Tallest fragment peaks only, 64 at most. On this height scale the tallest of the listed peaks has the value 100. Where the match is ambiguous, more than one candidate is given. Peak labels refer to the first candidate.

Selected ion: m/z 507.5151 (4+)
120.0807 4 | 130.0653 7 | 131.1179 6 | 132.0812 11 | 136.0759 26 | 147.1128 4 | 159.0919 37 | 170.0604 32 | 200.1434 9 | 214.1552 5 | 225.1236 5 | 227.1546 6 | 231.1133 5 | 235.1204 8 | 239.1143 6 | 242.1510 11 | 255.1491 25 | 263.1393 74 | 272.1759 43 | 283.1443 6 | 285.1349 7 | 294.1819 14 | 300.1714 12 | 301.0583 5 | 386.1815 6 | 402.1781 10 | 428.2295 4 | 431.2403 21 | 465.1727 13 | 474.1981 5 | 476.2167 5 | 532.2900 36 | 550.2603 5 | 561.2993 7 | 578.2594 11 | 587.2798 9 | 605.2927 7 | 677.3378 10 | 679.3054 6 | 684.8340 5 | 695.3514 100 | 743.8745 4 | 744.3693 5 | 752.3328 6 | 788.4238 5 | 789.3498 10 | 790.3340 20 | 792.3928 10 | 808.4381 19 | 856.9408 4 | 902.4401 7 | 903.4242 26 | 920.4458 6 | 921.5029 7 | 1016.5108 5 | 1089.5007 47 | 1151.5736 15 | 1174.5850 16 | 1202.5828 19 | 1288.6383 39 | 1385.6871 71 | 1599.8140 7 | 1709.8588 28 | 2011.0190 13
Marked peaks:
- y(1) +K, 147.1128
- y(2) +F, 294.1819
- y(3) +H, 431.2403
- y(4) +T, 532.2900
- y(5) +Y, 695.3514
- y(6) +I, 808.4381
- y(9) +DDL, 1151.5736
- y(10) +H, 1288.6383
- y(11) +P, 1385.6871
- y(12)++ +T, 743.8745
- y(13) +L, 1599.8140
- b(2) +WL, 300.1714
- b(3) +Q, 428.2295
- y(5)-H2O, 677.3378
- y(11)-NH3++, 684.8340
- y(14)-H2O, 1709.8588
- b(9)-NH3, 1089.5007
- b(10)-NH3, 1202.5828
- a(2), 272.1759
- int(LQ-CO), 214.1552
- int(PH), 235.1204
- int(TH), 239.1143
- int(LQ), 242.1510
- int(HF), 285.1349
- int(THF), 386.1815
- int(YTH), 402.1781
- int(PHDD), 465.1727
- int(PHDDL), 578.2594
- imm(F), 120.0807
- imm(Y), 136.0759
- imm(W), 159.0919
- y(12)++ iso1, 744.3693
Peptide: WLQLTPHDDLIYTHFK - 99%
Modifications: none
Error: +0.0 ppm
Matched intensity: 64%
Backbone bonds with an ion: 12 of 15
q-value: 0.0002
From protein: Protein PBDC1 (LOC113505832, A0A7E5WVB2)
Residues the ladder does not order: W1-L2, D8-L10

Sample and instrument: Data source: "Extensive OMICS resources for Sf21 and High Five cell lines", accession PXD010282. Species in the dataset: Spodoptera frugiperda and Trichoplusia ni. Experimental condition: strain: High Five; material: cells; extract: tryptic peptides, high pH reversed-phase prefractionated; method: MaxQuant Andromeda peak list, HCD FTMS. Proteins were subjected to digestion with trypsin. Charge deconvolution was applied to those fragments whose charge was readable.